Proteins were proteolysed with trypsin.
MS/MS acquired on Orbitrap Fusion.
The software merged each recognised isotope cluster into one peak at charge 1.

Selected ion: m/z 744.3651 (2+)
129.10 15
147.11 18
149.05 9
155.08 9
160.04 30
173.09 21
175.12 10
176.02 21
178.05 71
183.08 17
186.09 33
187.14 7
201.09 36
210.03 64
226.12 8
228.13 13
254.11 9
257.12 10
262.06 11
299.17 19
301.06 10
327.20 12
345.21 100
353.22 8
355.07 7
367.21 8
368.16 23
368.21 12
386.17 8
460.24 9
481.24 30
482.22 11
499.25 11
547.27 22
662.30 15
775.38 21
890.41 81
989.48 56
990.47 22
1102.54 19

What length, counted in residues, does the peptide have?
14 residues.

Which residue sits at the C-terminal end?
K = lysine.

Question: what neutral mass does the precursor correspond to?
1486.716 Da, where the mass equals 2 times (m/z − 1.00728).

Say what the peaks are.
{"y1 +K": 147.11, "y3 +PT": 345.21, "y4 +D": 460.24, "y5 +S": 547.27, "y6 +D": 662.30, "y7 +L": 775.38, "y8 +D": 890.41, "y9 +V": 989.48, "b2 +EA": 201.09, "b4 +AN": 386.17, "b5 +L": 499.25, "y1-H2O": 129.10, "y3-H2O": 327.20, "b2-H2O": 183.08, "b3-H2O": 254.11, "b4-H2O": 368.16, "b5-H2O": 481.24, "b5-NH3": 482.22, "a2": 173.09, "internal AN": 186.09, "internal NL": 228.13, "internal AAN": 257.12, "internal ANL": 299.17}

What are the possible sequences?
EAANLVDLDSDPTK 99%

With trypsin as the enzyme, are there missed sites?
There are none.

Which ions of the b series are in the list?
b2, b4 and b5.

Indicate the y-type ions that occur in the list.
y1, y3, y4, y5, y6, y7, y8 and y9.

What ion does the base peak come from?
The signal at m/z 345.21 corresponds to y3, namely the last 3 residues (PTK), charge 1+.